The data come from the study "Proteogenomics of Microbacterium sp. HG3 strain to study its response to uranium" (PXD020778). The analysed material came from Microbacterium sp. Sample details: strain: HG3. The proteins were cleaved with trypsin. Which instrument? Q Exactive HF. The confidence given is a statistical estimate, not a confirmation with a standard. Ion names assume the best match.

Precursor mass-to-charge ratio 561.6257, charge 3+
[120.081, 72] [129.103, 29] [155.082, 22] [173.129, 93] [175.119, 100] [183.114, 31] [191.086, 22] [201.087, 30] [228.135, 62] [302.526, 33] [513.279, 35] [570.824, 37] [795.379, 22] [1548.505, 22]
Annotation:
175.119: y1
513.279: y5
570.824: y11++
228.135: b2
155.082: internal-PG
201.087: internal-AE
120.081: immonium F
Possible peptides:
1. INAEDPGRGFLPSPGR - 0.90
Modified residues: none
Mass error: +1.0 ppm
Bond coverage: 4 of 15
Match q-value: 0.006
Order not fixed by the main ion series: I1-N2, A3-D5, P6-L11, P12-G15